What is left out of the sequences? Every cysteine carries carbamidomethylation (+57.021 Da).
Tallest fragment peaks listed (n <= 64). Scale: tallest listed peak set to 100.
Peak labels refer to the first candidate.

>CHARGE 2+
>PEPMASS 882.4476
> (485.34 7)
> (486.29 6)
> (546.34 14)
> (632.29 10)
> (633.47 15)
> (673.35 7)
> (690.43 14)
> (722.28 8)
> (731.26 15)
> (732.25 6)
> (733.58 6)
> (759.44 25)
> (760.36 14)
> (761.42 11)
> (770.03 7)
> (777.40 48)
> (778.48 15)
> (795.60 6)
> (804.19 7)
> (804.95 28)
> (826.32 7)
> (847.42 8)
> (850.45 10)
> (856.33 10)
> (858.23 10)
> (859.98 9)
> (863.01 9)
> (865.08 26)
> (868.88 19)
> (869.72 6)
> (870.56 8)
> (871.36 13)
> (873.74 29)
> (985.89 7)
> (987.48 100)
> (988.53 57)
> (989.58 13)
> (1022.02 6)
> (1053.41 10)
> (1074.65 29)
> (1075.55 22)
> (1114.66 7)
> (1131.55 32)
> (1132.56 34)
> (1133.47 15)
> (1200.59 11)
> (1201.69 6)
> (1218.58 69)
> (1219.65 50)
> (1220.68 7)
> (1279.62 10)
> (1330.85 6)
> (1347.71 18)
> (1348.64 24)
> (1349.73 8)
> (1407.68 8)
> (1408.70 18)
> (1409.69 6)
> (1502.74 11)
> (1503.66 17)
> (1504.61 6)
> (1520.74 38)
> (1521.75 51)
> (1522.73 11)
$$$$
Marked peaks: y5 at 485.34; y6 at 632.29; y7 at 761.42; y9 at 987.48; y10 at 1074.65; y11 at 1131.55; y12 at 1218.58; y13 at 1347.71; b5 at 546.34; b6 at 633.47; b7 at 690.43; b8 at 777.40; b11 at 1132.56; b12 at 1279.62; b14 at 1407.68; b15 at 1520.74; y12-H2O at 1200.59; y15-H2O 2+ at 795.60; b7-NH3 at 673.35; b8-H2O at 759.44; b15-H2O at 1502.74; prec-H2O 2+ at 873.74; b8-H2O isotope at 760.36; b8 isotope at 778.48; y9 isotope at 988.53; y10 isotope at 1075.55; b11 isotope at 1133.47; y12 isotope at 1219.65
Leading candidate: GVFLESGSPEEFGALPK (almost certain, 99%)
Mods: none | Formula: C81H122N18O26 | Calculated monoisotopic mass: 1762.8778 Da | Error: +1.6 ppm | Explained intensity: 63% | Cleavages seen: 10 of 16 | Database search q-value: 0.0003 | Protein match: monodehydroascorbate reductase (NADH) (KP509_35G042000, A0A8T2QGE2) | Residues: 446-462 | Measured neutral mass: 1762.881 Da

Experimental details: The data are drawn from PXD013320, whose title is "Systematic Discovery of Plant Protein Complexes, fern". In terms of species, the sample is from Ceratopteris richardii. Sample conditions: run type: fraction series; material: frond extract; extract: native extract, size exclusion chromatography. Protease: trypsin. Instrument for these spectra: Orbitrap Fusion. Fragment tolerance: 0.5 m/z.